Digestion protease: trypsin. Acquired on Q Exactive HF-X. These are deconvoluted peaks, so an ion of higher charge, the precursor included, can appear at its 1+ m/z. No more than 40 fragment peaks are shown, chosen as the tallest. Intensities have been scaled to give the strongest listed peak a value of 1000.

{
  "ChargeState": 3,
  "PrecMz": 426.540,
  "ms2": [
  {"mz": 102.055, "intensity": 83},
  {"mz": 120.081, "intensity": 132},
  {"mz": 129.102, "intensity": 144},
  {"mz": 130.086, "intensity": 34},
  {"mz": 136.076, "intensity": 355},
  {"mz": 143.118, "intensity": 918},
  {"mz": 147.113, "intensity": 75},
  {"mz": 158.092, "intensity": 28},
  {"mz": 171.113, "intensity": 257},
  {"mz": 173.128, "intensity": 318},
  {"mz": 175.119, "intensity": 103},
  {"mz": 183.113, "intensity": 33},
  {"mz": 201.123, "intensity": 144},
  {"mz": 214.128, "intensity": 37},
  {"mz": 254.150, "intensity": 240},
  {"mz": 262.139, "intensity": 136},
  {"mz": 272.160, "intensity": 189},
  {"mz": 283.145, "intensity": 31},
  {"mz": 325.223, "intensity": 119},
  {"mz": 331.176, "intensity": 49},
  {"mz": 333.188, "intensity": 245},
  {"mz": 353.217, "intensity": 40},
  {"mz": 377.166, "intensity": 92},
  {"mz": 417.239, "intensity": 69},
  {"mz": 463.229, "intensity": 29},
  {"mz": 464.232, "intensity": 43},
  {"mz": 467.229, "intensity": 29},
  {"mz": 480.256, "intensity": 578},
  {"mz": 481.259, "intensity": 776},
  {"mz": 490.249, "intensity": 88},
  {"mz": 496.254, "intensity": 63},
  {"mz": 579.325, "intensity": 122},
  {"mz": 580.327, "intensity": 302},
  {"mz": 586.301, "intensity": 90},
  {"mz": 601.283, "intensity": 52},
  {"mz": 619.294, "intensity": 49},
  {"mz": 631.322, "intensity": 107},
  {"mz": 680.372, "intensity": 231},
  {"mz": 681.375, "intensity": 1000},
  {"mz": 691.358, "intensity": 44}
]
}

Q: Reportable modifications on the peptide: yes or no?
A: No reportable modification.

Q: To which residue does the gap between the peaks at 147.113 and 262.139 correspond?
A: gap=115.026; residue=aspartate (D); residue mass=115.027

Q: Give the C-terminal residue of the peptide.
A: The residue is lysine (K).

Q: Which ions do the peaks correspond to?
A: 147.11 -> y1 +K, 262.14 -> y2 +D, 377.17 -> y3 +D, 490.25 -> y4 +L, 619.29 -> y5 +E, 496.25 -> b4, 129.10 -> y1-H2O, 130.09 -> y1-NH3, 601.28 -> y5-H2O, 331.18 -> b3-H2O, 102.06 -> imm. E, 120.08 -> imm. F, 136.08 -> imm. Y

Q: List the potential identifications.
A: {"GKYFYELDDK": 0.99}

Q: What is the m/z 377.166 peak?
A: mz=377.166; ion=y3; description=the last 3 residues (DDK), charge 1+